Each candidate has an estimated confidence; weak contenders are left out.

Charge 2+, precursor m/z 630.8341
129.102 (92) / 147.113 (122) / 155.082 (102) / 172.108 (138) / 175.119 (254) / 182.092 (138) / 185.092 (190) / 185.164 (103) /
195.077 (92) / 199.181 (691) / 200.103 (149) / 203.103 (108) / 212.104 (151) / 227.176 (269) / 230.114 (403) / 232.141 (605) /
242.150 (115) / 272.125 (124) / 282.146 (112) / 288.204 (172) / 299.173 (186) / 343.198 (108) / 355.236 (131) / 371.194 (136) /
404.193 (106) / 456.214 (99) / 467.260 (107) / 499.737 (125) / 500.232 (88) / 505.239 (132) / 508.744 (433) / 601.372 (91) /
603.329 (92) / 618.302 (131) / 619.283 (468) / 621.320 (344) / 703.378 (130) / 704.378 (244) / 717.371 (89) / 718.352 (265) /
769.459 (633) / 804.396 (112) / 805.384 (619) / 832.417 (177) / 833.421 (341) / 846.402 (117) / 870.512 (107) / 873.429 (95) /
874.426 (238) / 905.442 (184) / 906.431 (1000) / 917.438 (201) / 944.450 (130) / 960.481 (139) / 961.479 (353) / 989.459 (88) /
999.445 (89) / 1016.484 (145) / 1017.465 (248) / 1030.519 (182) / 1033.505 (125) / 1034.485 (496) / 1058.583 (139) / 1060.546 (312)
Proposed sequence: LLQTSVNTGDGR, very high
Modified residues: none
Molecular formula: C51H89N17O20
Calculated mass: 1259.6470 Da
Precursor error: +5.3 ppm
Explained intensity: 48%
Fragment ions:
* 175.119 = y1
* 199.181 = a2
* 212.104 = internal QT-H2O
* 227.176 = b2
* 230.114 = internal QT
* 232.141 = y2
* 242.150 = internal LQ
* 343.198 = internal LQT
* 355.236 = b3
* 404.193 = y4
* 505.239 = y5
* 508.744 = y10-H2O^2+
* 619.283 = y6
* 718.352 = y7
* 805.384 = y8
* 906.431 = y9
* 1016.484 = y10-H2O
* 1017.465 = y10-NH3
* 1034.485 = y10
Likely interfering peptide: QAVQETANELR, charge 2, m/z 629.83; its peaks: b2 200.103, y2 288.204, b3 299.173, y6 703.378, y7 832.417, y8 960.481

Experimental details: Cleavage enzyme: trypsin. The spectra were recorded on Orbitrap Fusion Lumos.